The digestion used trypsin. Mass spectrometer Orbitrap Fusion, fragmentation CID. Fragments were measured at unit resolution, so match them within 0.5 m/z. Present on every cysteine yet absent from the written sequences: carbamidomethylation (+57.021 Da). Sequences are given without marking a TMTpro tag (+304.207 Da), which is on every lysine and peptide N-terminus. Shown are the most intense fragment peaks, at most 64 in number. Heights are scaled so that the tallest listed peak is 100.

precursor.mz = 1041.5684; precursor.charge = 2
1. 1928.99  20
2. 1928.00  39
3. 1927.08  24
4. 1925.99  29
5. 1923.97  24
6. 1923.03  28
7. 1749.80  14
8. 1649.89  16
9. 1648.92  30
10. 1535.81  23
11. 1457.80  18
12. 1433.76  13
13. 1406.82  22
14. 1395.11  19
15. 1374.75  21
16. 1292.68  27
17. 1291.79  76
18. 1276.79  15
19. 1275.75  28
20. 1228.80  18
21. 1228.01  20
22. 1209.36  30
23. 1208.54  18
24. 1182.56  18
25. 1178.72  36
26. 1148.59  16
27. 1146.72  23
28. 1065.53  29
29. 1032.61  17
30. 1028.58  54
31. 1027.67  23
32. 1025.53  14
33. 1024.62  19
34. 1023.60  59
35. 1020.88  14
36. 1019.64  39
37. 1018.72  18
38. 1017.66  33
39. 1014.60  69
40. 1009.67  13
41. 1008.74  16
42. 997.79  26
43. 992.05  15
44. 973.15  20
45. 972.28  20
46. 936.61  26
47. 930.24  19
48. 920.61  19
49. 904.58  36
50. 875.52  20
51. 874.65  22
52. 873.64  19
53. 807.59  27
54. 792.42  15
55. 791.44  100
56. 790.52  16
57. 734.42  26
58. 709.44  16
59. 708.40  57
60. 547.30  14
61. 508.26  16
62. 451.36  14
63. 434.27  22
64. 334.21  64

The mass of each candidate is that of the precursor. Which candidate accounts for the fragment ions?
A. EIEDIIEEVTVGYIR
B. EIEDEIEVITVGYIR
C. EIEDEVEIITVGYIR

The answer is A.

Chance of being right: 99%
Annotated peaks: 434.27 -> b1 or y3-NH3, 451.36 -> y3, 508.26 -> y4, 547.30 -> b2, 708.40 -> y6, 709.44 -> y6 M+1, 790.52 -> y7-NH3, 791.44 -> b4, 792.42 -> b4 M+1, 807.59 -> y7, 904.58 -> b5, 936.61 -> y8, 1017.66 -> b6, 1018.72 -> b6 M+1, 1032.61 -> p-H2O 2+, 1065.53 -> y9, 1146.72 -> b7, 1178.72 -> y10, 1275.75 -> b8, 1276.79 -> b8 M+1, 1291.79 -> y11, 1292.68 -> y11 M+1, 1374.75 -> b9, 1406.82 -> y12, 1457.80 -> b10-H2O, 1535.81 -> y13, 1648.92 -> y14, 1649.89 -> y14 M+1